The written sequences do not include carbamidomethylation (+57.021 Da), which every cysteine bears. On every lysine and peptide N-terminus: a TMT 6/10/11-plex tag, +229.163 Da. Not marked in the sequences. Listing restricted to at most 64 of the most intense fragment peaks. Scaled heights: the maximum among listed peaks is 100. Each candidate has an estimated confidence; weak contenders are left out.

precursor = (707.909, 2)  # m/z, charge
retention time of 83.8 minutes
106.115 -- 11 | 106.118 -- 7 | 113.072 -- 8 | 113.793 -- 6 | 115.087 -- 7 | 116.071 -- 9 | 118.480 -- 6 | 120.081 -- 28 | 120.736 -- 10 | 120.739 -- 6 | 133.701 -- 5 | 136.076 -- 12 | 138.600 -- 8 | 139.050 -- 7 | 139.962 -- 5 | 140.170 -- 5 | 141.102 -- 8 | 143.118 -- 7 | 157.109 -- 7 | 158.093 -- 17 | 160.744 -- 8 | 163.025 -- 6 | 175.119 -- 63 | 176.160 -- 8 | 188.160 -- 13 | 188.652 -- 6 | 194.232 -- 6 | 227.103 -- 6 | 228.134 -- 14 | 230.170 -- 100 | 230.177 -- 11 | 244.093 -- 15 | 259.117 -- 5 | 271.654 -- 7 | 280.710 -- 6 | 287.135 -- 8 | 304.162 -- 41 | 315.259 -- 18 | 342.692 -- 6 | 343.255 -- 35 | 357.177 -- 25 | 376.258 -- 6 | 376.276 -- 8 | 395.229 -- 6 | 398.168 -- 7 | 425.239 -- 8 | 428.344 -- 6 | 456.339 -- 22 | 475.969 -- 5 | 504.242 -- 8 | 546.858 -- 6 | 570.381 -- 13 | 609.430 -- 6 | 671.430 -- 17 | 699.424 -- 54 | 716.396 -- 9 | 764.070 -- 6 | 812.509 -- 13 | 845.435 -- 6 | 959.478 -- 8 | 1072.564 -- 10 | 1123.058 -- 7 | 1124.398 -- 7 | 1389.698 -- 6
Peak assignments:
230.170,cleaved tag
175.119,y1
699.424,b4
304.162,y2
343.255,b1
357.177,internal LNE
456.339,b2
315.259,a1
158.093,y1-NH3
671.430,a4
244.093,internal NE
228.134,internal LN
570.381,b3
812.509,b5
1072.564,y9
716.396,y6
959.478,y8
504.242,y4
287.135,y2-NH3
157.109,y1-H2O
428.344,a2
845.435,y7
Top hit: LLNEIVAEER (99%)
Molecular formula: C59[13C]4H108N15[15N]O20 | Monoisotopic mass: 1413.8030 Da | Share of listed intensity explained: 62% | Cleavages seen: 8 of 9 | Order taken from the database: A7-E8

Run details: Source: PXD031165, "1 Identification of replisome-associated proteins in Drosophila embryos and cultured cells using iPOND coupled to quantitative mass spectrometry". Origin (species): Drosophila melanogaster. Sample conditions: material: whole embryos; time: 3-5 h after egg laying (post-MZT); extract: iPOND streptavidin pull-down of EdU-labelled nascent chromatin; multiplexed conditions: EdU pulse and thymidine chase replicates. Protease for the digest: trypsin. Method used for fragmentation: HCD.